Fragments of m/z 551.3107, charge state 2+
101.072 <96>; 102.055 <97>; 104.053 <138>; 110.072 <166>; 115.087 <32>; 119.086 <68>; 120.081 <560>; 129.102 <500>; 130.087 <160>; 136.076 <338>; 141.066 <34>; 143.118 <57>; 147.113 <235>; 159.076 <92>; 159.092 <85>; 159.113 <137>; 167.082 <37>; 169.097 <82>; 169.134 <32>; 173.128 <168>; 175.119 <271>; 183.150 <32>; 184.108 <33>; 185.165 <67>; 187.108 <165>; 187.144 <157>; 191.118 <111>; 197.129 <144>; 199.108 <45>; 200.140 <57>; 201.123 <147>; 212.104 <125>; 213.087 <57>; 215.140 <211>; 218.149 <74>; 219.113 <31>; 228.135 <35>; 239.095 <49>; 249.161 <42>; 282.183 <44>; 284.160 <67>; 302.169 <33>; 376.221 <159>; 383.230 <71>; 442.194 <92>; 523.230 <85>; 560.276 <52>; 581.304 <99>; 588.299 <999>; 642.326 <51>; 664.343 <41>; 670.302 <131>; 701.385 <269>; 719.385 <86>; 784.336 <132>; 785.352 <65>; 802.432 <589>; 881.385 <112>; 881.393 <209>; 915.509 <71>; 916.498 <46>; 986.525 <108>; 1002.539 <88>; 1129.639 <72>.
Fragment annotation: 129.10 -> y1-H2O, 130.09 -> y1-NH3, 147.11 -> y1, 159.11 -> a2, 169.10 -> b2-H2O, 187.11 -> b2, 200.14 -> y2-H2O, 201.12 -> y2-NH3, 218.15 -> y2, 282.18 -> b3-H2O, 284.16 -> internal-SIT-H2O, 302.17 -> internal-SIT, 376.22 -> y4, 383.23 -> b4-H2O, 442.19 -> internal-PDSAA, 588.30 -> y6, 701.39 -> y7, 802.43 -> y8, 915.51 -> y9, 1002.54 -> y10
Suggested sequence: VSITLPDSAAK (99%)
Mods: none | Theoretical neutral mass: 1100.6077 Da | Cleavages seen: 8 of 10 | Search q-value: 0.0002 | Taxon: Trypanosoma brucei | Precursor neutral mass: 1100.607 Da

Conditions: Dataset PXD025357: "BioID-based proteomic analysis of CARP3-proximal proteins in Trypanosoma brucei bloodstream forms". The sample analysed here came from Trypanosoma brucei. Sample conditions: material: cells; time: bloodstream form. Cleavage enzyme: trypsin. Which instrument? Q Exactive. The software merged each recognised isotope cluster into one peak at charge 1.